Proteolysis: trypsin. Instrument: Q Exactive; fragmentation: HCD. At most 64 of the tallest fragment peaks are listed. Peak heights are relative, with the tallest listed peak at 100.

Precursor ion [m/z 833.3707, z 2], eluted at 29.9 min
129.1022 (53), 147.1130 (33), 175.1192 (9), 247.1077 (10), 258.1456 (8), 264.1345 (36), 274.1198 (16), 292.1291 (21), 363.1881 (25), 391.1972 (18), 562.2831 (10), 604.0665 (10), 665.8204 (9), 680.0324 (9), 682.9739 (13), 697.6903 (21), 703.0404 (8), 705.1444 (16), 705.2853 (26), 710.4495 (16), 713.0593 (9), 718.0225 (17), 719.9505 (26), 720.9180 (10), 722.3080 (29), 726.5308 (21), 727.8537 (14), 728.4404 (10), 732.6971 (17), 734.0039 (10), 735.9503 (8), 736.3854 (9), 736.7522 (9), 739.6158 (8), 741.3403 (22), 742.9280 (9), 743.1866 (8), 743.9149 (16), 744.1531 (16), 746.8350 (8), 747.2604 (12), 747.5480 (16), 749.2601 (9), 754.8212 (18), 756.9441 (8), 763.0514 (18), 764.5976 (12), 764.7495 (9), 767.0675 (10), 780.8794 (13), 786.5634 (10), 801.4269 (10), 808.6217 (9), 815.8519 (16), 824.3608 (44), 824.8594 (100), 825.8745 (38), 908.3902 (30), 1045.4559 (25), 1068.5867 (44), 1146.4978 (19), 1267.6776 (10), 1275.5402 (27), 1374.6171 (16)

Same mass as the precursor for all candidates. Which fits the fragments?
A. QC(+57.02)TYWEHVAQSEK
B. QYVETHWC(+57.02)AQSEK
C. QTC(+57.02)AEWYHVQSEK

Candidate B, QYVETHWC(+57.02)AQSEK.

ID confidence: secure, 99%
Marked peaks: [(129.1022, "y1-H2O"), (147.1130, "y1"), (258.1456, "y2-H2O"), (264.1345, "a2"), (274.1198, "b2-H2O"), (292.1291, "b2"), (363.1881, "y3"), (391.1972, "b3"), (562.2831, "y5"), (705.2853, "y6-NH3"), (722.3080, "y6"), (824.3608, "precursor-H2O++"), (824.8594, "precursor-NH3++"), (908.3902, "y7"), (1045.4559, "y8"), (1146.4978, "y9"), (1275.5402, "y10"), (1374.6171, "y11")]